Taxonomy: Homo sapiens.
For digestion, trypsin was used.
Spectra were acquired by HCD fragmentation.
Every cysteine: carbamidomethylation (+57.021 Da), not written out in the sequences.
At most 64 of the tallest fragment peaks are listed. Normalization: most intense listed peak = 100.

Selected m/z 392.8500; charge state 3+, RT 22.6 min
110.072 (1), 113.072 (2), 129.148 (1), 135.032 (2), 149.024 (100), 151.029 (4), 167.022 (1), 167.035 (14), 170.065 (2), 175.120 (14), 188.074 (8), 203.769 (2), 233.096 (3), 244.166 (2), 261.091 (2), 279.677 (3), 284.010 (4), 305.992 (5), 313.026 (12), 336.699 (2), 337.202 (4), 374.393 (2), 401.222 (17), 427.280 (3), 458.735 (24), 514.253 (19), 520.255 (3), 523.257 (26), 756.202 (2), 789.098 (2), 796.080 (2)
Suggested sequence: MEDENNRLR
Estimated confidence: highly likely, 90%
PTMs: none | Chemical formula: C45H77N17O18S | Theoretical neutral mass: 1175.5353 Da | Mass error: -6.1 ppm | Backbone bonds with an ion: 6 of 8 | Species: Homo sapiens | Precursor neutral mass: 1175.528 Da
Matched peaks:
110.072 (1) [none], 113.072 (2) [none], 129.148 (1) [none], 135.032 (2) [none], 149.024 (100) [none], 151.029 (4) [none], 167.022 (1) [none], 167.035 (14) [none], 170.065 (2) [none], 175.120 (14) [y1], 188.074 (8) [none], 203.769 (2) [none], 233.096 (3) [a2], 244.166 (2) [none], 261.091 (2) [b2], 279.677 (3) [y4 2+], 284.010 (4) [none], 305.992 (5) [none], 313.026 (12) [none], 336.699 (2) [y5 2+], 337.202 (4) [none], 374.393 (2) [none], 401.222 (17) [y6 2+], 427.280 (3) [y3-NH3], 458.735 (24) [y7 2+], 514.253 (19) [y8-H2O 2+], 520.255 (3) [none], 523.257 (26) [y8 2+], 756.202 (2) [none], 789.098 (2) [none], 796.080 (2) [none]